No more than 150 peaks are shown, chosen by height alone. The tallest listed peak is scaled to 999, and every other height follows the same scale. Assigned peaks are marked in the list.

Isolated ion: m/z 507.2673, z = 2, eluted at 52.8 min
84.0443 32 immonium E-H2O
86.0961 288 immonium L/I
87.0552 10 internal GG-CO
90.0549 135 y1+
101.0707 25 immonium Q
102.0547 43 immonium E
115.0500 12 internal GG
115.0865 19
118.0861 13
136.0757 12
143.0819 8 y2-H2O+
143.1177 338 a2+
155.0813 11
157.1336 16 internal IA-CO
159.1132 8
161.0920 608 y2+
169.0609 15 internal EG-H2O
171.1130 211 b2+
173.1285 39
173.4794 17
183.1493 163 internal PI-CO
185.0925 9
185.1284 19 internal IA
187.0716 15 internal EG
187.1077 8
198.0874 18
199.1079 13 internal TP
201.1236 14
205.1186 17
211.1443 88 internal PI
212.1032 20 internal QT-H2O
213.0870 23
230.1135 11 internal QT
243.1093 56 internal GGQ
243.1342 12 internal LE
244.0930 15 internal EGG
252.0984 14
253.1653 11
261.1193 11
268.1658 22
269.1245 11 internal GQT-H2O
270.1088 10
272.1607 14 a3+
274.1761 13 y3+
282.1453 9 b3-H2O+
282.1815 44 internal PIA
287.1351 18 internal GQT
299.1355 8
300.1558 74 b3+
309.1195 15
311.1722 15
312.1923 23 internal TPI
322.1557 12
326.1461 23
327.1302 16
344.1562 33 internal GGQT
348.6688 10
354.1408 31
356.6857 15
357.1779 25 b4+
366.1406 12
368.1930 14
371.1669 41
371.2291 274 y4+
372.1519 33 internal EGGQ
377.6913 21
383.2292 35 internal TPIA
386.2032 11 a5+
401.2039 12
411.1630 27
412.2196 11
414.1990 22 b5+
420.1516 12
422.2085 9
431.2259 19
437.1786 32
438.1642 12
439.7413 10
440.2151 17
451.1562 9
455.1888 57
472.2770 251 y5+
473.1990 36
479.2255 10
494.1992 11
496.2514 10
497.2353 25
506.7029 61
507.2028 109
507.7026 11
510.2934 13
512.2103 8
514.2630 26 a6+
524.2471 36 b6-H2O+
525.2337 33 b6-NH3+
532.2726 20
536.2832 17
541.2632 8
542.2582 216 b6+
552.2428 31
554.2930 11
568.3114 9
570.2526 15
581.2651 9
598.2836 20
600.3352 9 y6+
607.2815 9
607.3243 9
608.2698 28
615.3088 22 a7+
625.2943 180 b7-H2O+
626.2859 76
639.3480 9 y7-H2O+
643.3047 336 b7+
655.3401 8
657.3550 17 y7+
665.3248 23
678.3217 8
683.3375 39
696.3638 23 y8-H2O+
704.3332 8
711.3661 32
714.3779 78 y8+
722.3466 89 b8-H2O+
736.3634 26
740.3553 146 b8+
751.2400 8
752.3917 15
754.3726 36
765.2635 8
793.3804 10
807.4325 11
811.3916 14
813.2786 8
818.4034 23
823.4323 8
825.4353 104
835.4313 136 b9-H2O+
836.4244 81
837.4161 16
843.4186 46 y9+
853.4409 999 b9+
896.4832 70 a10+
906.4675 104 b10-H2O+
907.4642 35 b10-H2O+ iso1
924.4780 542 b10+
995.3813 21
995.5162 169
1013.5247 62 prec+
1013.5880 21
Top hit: GLEGGQTPIAA, probability 99%
PTMs: none
Molecular formula: C43H72N12O16
Theoretical neutral mass: 1012.5189 Da
Precursor error: +1.1 ppm
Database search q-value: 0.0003
Protein match: Sodium/potassium-transporting ATPase subunit alpha-1 (ATP1A1, P05023)
Location: 276-286
Neutral mass: 1012.520 Da

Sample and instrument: The sample was taken from Homo sapiens. Experimental condition: run type: fraction series; strain: SK-N-MC expressing HLA-A*02:01; material: cells; health: Ewing sarcoma; treatment: untreated; extract: HLA class I peptides (bb7.2 immunoprecipitation); fraction: 3. No enzymatic digestion preceded the measurement of these peptides. Data were collected on Orbitrap Fusion.